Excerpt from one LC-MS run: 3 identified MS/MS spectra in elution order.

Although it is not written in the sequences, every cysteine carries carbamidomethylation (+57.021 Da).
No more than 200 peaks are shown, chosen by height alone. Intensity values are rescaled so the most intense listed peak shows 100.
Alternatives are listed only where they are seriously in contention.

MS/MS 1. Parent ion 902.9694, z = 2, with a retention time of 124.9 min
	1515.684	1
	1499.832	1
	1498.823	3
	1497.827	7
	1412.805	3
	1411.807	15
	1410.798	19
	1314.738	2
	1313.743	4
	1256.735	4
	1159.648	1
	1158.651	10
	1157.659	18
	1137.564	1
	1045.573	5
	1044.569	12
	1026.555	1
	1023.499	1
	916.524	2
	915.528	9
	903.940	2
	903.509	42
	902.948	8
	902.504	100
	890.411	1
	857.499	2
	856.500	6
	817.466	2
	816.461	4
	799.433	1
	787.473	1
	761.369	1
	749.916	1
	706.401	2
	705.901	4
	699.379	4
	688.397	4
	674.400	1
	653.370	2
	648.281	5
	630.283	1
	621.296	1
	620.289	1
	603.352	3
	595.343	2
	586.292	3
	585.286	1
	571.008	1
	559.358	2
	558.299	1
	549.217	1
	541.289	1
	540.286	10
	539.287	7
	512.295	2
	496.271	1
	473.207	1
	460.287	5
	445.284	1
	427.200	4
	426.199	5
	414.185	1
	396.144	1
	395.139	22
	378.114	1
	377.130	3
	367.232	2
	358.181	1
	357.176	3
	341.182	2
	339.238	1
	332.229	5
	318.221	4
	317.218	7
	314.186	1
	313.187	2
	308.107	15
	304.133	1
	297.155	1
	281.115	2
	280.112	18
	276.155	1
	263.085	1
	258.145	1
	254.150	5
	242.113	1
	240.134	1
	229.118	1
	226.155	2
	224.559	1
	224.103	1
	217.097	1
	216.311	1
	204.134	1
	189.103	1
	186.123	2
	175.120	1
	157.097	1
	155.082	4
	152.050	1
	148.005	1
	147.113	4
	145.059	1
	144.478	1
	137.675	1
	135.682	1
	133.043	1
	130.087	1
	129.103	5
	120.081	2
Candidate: CFSPGVIEVQEVQGKK
Est. probability: 98%
Competing matches: none
Modified residues: only the fixed ones
Calculated mass: 1803.9189 Da
Error: +2.9 ppm
Matched intensity: 48%
Backbone bonds with an ion: 13 of 15
Protein match: DNA-directed RNA polymerases I and III subunit RPAC1 (POLR1C, O15160)
Order taken from the database: C1-F2, G14-K15
Ion assignments:
120.081,Imm-F
129.103,y1-18
130.087,y1-17
133.043,a1
147.113,y1
155.082,int. PG
157.097,int. GV
186.123,int. GK
224.103,int. SPG-18
229.118,int. EV
242.113,int. SPG
254.150,int. PGV
280.112,a2
281.115,a2 isotope
308.107,b2
332.229,y3
341.182,int. SPGV
357.176,int. EVQ
358.181,int. EVQ isotope
367.232,int. PGVI
377.130,b3-18
395.139,b3
396.144,b3 isotope
460.287,y4
549.217,b5
559.358,y5
595.343,int. PGVIEV
620.289,a6
648.281,b6
688.397,y6
705.901,y13^2
706.401,y13^2 isotope
761.369,b7
799.433,y7-17
816.461,y7
817.466,y7 isotope
890.411,b8
915.528,y8
916.524,y8 isotope
1026.555,y9-18
1044.569,y9
1045.573,y9 isotope
1157.659,y10
1256.735,y11
1313.743,y12
1314.738,y12 isotope
1410.798,y13
1411.807,y13 isotope
1412.805,y13 2nd isotope
1497.827,y14
1498.823,y14 isotope
1499.832,y14 2nd isotope

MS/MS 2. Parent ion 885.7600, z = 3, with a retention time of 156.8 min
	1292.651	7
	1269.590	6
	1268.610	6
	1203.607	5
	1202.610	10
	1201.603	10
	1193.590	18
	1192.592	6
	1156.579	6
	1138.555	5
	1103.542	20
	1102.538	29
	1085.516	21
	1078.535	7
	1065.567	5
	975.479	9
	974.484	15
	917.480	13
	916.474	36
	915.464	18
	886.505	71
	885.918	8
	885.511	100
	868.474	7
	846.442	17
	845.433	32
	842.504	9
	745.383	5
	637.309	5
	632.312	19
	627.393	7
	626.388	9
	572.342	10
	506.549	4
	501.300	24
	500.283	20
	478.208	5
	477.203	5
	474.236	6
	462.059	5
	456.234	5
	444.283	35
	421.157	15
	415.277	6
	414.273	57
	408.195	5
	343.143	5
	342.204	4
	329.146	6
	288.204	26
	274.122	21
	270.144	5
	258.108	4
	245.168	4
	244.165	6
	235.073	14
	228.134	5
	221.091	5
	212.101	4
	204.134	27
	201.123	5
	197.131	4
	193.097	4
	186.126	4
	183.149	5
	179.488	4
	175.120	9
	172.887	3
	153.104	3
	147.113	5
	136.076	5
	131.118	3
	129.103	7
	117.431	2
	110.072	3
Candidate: ICSIYTQSGENSLVQEGSEASPIGK isolated at M+1
Est. probability: 90%
Competing matches: none
Modified residues: only the fixed ones
Calculated mass: 2653.2541 Da
Matched intensity: 39%
Backbone bonds with an ion: 12 of 24
Protein match: Ribosomal biogenesis protein LAS1L (LAS1L, Q9Y4W2)
Order taken from the database: I1-C2, S3-I4, T6-L13, G17-E19, P22-I23
Ion assignments:
129.103,y1-18
136.076,Imm-Y
147.113,y1
201.123,int. SI
204.134,y2
228.134,int. VQ
258.108,int. QE
274.122,b2
343.143,b3-18
414.273,y4
415.277,y4 isotope
456.234,b4-18
474.236,b4
501.300,y5
572.342,y6
637.309,b5
845.433,y9
846.442,y9 isotope
974.484,y10
975.479,y10 isotope
1085.516,y11-17
1102.538,y11
1103.542,y11 isotope
1138.555,y22-18^2
1201.603,y12
1202.610,y12 isotope
1203.607,y12 2nd isotope

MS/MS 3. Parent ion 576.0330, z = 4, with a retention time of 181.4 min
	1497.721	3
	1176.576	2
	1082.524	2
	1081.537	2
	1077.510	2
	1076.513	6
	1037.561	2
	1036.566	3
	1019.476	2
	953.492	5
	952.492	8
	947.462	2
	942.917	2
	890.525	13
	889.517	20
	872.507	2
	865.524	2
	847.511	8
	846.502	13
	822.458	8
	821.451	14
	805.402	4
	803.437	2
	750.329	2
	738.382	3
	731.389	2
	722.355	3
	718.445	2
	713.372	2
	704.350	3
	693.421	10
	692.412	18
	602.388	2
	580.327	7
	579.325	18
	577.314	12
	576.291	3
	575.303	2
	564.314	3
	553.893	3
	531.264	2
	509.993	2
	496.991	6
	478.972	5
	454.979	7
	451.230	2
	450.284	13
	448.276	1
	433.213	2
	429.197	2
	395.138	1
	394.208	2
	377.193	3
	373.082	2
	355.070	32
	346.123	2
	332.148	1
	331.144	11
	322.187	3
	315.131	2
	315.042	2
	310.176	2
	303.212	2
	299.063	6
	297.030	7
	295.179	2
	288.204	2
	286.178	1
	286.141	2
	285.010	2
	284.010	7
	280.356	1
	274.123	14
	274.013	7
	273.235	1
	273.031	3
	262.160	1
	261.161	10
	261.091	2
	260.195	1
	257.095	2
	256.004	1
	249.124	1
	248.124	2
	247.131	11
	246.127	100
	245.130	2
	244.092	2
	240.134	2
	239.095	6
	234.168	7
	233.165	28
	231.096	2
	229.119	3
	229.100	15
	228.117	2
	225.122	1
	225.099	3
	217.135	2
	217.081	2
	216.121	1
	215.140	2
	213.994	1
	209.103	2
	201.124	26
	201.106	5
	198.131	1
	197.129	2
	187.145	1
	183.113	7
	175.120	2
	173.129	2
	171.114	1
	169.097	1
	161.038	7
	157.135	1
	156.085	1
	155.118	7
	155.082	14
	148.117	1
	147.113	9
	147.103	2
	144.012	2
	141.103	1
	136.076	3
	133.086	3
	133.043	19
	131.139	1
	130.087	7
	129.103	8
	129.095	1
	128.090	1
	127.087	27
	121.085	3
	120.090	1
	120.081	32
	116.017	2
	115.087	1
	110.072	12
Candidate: CLGPPAAHSLSEEMELEFRK
Est. probability: 99%
Competing matches: none
Modified residues: only the fixed ones
Calculated mass: 2300.0929 Da
Error: +4.3 ppm
Matched intensity: 56%
Backbone bonds with an ion: 12 of 19
Protein match: Prolyl 3-hydroxylase 1 (P3H1, Q32P28)
Order taken from the database: C1-L2, P4-H8, S9-L10, S11-E12
Ion assignments:
110.072,Imm-H
120.081,Imm-F
121.085,Imm-F isotope
127.087,int. GP-28
128.090,int. GP-28 isotope
129.103,y1-18
130.087,y1-17
133.043,a1
141.103,int. PA-28
147.113,y1
148.117,y1 isotope
155.082,int. GP
156.085,int. GP isotope
169.097,int. PA
171.114,int. LG
173.129,int. SL-28
183.113,int. SL-18
201.124,int. SL
209.103,int. AH
217.081,int. SE
217.135,y3-17^2
225.099,int. HS
240.134,int. PAA
246.127,a2
247.131,a2 isotope
261.091,int. EM
274.123,b2
303.212,y2
331.144,b3
332.148,b3 isotope
346.123,int. SEE
377.193,int. PAAH
433.213,y10^3
450.284,y3
577.314,int. PAAHSL
579.325,y4
580.327,y4 isotope
692.412,y5
693.421,y5 isotope
803.437,y6-18
821.451,y6
822.458,y6 isotope
952.492,y7
953.492,y7 isotope
1081.537,y8
1497.721,y12

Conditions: Origin (species): Homo sapiens. Sample conditions: strain: HEK293T; material: cells; method: Q Exactive, data-dependent MS/MS. Cleavage enzyme: trypsin. Dissociation method: HCD.